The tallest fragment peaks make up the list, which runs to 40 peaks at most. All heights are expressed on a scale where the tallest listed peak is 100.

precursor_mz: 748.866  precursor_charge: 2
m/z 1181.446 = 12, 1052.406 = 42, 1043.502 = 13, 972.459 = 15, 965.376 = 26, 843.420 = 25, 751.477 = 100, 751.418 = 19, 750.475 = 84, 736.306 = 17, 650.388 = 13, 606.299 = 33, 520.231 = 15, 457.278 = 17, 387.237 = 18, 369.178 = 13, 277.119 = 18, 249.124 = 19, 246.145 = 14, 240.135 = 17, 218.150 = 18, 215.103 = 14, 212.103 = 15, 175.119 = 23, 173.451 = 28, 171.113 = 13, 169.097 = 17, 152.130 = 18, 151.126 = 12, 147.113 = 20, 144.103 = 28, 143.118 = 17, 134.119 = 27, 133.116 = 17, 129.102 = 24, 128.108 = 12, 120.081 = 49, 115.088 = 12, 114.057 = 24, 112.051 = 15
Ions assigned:
* 147.113 = y1
* 218.150 = y2
* 457.278 = y5
* 843.420 = y9
* 972.459 = y10
* 1043.502 = y11
* 606.299 = y13(2+)
* 215.103 = b2
* 129.102 = y1-H2O
Best match: VDAPAAEGEEAPAAAK
ID confidence: 99%
PTMs: none
Molecular formula: C63H101N17O25
Monoisotopic mass: 1495.7155 Da
Backbone bonds with an ion: 8 of 15
Observed mass: 1495.717 Da
Residues whose order the peaks leave open: V1-D2, P4-A5, G8-A11, P12-A14

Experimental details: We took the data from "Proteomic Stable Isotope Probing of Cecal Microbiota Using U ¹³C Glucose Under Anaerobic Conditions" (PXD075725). Conditions of this sample: organism: mouse cecal microbiota; treatment: 100% U-13C glucose labelling; medium: deoxygenated M9 medium with 0.3 g/L sodium thioglycolate; setting: anaerobic incubation. Proteins were cut into peptides with trypsin. Acquisition details: instrument Orbitrap Fusion Lumos, fragmentation HCD.